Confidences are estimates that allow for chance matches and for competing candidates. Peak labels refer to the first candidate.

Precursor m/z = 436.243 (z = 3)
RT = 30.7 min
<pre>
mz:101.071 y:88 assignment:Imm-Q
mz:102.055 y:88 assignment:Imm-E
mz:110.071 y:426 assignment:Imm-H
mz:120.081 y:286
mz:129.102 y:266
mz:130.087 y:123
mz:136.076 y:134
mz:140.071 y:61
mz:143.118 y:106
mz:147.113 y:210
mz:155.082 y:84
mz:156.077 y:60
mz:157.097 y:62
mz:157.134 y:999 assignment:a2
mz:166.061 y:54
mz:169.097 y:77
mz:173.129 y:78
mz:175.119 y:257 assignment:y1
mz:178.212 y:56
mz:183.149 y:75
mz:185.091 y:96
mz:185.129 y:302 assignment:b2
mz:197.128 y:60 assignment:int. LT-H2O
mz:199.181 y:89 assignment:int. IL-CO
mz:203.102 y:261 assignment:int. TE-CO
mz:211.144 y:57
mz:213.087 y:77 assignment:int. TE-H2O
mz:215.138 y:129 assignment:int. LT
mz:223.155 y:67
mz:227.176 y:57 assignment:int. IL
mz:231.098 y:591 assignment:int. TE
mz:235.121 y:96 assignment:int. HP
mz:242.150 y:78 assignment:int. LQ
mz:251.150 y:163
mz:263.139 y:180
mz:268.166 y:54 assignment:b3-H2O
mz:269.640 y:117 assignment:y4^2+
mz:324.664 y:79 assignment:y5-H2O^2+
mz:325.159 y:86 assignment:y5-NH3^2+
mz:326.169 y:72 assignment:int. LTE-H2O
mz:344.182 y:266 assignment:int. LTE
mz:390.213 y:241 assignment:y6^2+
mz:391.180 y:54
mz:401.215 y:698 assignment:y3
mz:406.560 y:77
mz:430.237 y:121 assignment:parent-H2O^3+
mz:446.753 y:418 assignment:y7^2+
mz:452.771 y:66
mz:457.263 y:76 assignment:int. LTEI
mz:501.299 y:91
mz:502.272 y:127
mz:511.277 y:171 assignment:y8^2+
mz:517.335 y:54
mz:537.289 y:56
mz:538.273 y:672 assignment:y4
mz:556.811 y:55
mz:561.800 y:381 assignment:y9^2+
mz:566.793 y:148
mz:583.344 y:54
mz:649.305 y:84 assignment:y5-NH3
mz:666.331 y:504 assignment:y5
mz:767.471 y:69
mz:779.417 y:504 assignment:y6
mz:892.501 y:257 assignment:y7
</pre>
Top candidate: ALTEILQHPER
Certainty: high
Modified residues: none
Formula: C57H95N17O18
Calculated monoisotopic mass: 1305.7041 Da
Observed mass: 1305.707 Da
Residues the ladder does not order: A1-L2, P9-E10

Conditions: Recorded for this sample: run type: standard; material: synthetic tryptic peptide pool. MS instrument: Orbitrap Fusion ETD | fragmentation: HCD. Material: synthetic peptides.